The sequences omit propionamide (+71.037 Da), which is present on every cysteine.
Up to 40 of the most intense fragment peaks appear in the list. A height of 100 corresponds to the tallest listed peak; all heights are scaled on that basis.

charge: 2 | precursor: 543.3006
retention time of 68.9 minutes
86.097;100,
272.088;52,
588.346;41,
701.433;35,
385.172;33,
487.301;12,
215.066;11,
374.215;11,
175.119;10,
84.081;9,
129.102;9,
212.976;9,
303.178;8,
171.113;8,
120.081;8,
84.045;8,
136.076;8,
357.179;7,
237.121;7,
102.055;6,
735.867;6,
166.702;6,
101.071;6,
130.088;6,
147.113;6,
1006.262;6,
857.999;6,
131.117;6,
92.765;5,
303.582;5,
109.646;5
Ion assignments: 175.119 (y1); 303.178 (y3); 374.215 (y4); 487.301 (y5); 588.346 (y6); 701.433 (y7); 215.066 (b2); 272.088 (b3); 385.172 (b4); 357.179 (a4); 171.113 (int(GL)); 84.045 (imm E-H2O); 86.097 (imm L/I); 102.055 (imm E)
Plausible peptides:
* (fo)-EGGLLTLAGAR (90%)
Mods: formylation on the N-terminus | Chemical formula: C46H80N14O16 | Error: -0.9 ppm | Matched intensity: 75% | Cleavages seen: 8 of 10 | Taxon: Bos taurus | Observed mass: 1084.587 Da | Stretches of unproven order: E1-G2, G9-A10

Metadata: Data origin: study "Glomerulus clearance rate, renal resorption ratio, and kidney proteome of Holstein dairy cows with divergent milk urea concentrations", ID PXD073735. Species: Bos taurus. Sample details: strain: German Holstein; material: kidney cortex and medulla; medium: total mixed ration, 15% crude protein. Proteolysis: trypsin. Instrument for these spectra: Q Exactive HF.